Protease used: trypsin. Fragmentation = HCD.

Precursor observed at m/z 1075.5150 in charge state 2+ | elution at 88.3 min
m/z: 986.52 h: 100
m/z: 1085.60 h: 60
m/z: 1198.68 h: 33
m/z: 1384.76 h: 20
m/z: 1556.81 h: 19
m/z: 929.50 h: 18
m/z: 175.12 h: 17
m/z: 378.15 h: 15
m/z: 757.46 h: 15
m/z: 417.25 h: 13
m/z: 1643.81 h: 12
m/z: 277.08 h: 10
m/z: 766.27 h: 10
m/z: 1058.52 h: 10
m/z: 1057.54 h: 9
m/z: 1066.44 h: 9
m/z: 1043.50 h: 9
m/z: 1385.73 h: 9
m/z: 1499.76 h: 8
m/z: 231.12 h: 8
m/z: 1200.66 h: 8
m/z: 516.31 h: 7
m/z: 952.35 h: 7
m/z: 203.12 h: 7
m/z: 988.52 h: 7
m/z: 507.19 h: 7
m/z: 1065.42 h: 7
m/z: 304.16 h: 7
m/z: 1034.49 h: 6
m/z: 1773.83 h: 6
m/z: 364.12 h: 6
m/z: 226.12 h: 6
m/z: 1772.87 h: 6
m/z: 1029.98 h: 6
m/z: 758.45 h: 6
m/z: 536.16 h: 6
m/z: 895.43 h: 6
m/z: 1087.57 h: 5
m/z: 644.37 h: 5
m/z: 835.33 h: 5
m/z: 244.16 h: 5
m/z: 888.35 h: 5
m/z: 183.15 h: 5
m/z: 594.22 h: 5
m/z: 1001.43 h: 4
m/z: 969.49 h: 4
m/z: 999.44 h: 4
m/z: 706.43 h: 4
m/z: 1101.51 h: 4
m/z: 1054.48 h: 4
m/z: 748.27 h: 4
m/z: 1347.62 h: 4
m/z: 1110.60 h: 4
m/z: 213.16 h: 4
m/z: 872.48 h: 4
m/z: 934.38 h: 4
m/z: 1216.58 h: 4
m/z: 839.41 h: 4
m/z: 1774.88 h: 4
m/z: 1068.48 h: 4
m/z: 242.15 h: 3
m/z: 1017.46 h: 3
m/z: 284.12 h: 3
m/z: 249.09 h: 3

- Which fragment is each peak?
  175.12 = y1 +R; 304.16 = y2 +E; 417.25 = y3 +L; 516.31 = y4 +V; 644.37 = y5 +Q; 757.46 = y6 +L; 872.48 = y7 +D; 929.50 = y8 +G; 986.52 = y9 +G; 1085.60 = y10 +V; 1198.68 = y11 +L; 1384.76 = y12 +W; 1499.76 = y13 +D; 1556.81 = y14 +G; 1643.81 = y15 +S; 1772.87 = y16 +E; 231.12 = b2 +MV; 378.15 = b3 +M[+15.9949]; 507.19 = b4 +E; 594.22 = b5 +S; 766.27 = b7 +GD; 952.35 = b8 +W; 1065.42 = b9 +L; 969.49 = y9-17; 748.27 = b7-18; 888.35 = b8-64; 1001.43 = b9-64; 203.12 = a2; 213.16 = int. LV; 242.15 = int. LQ; 249.09 = int. M[+15.9949]E-28; 277.08 = int. M[+15.9949]E; 364.12 = int. M[+15.9949]ES

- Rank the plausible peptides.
  MVM[+15.9949]ESGDWLVGGDLQVLER - high, 95%

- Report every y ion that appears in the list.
  y1, y2, y3, y4, y5, y6, y7, y8, y9, y10, y11, y12, y13, y14, y15 and y16.

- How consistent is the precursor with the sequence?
  Calculated m/z 1075.5165 implies an error of -1.4 ppm.

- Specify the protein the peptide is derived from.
  Bifunctional 3'-phosphoadenosine 5'-phosphosulfate synthase 2 (Papss2, O88428), residues 364 to 382; it is shared, with other genes numbering 1.